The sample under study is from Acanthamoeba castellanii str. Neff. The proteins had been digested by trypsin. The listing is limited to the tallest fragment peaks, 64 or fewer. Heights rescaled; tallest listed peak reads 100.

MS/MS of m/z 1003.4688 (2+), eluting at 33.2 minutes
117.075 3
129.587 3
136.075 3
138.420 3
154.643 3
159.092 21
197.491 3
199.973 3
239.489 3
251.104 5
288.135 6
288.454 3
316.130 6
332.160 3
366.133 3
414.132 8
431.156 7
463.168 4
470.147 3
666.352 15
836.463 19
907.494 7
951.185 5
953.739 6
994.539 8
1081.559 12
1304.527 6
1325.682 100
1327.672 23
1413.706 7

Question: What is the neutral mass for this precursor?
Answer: 2004.923 Da, found by subtracting 1.00728 from the m/z and multiplying the difference by 2.

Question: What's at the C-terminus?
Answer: R, arginine.

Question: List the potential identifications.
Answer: WEDYSPFSSAGIYTNIR - 99%

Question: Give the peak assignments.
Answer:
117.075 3 unknown
129.587 3 unknown
136.075 3 imm Y
138.420 3 unknown
154.643 3 unknown
159.092 21 imm W
197.491 3 unknown
199.973 3 unknown
239.489 3 unknown
251.104 5 internal-YS
288.135 6 a2
288.454 3 unknown
316.130 6 b2
332.160 3 internal-SPF
366.133 3 unknown
414.132 8 unknown
431.156 7 b3
463.168 4 unknown
470.147 3 unknown
666.352 15 y5
836.463 19 y7
907.494 7 y8
951.185 5 unknown
953.739 6 unknown
994.539 8 y9
1081.559 12 y10
1304.527 6 unknown
1325.682 100 y12
1327.672 23 unknown
1413.706 7 unknown

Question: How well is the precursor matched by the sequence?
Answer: Theoretical m/z = 1003.4682, thus error = +0.6 ppm.

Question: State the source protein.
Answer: Kazaltype serine protease inhibitor domain containing protein (ACA1_291590, L8HLQ2), residues 151 to 167.

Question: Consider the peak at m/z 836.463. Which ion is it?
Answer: Peak m/z 836.463 -> y7: the last 7 residues (GIYTNIR), charge 1+.